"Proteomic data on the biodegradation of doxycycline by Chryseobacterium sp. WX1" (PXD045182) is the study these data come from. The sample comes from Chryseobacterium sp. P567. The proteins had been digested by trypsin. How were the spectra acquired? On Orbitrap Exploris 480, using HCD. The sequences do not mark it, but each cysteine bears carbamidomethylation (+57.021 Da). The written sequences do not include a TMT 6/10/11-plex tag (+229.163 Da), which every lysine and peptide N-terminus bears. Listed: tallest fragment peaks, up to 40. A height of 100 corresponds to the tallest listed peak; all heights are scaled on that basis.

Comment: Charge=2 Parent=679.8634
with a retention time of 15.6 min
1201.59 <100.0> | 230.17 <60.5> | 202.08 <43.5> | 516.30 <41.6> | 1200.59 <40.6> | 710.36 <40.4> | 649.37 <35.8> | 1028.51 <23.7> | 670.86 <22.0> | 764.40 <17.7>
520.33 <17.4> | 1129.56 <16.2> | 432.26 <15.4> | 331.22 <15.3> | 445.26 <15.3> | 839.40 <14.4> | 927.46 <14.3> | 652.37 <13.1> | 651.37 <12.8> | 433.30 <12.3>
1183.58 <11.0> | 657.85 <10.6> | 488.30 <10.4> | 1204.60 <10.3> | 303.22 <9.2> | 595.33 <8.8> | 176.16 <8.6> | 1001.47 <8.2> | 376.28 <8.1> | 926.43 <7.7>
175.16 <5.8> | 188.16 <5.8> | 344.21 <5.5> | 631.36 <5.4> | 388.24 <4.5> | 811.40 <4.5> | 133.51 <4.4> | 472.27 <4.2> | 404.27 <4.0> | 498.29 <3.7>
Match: TTYDESGK [confident]
Molecular formula: C53[13C]8H97N11[15N]2O21
Mass error: -0.6 ppm
Order not shown by the fragments: none
Peak assignments: 230.17 -> whole tag, 303.22 -> a1, 331.22 -> b1, 376.28 -> y1, 404.27 -> a2, 432.26 -> b2, 433.30 -> y2, 520.33 -> y3, 595.33 -> b3, 631.36 -> y4-H2O, 649.37 -> y4, 670.86 -> prec-H2O^2, 710.36 -> b4, 764.40 -> y5, 811.40 -> a5, 839.40 -> b5, 926.43 -> b6, 927.46 -> y6, 1028.51 -> y7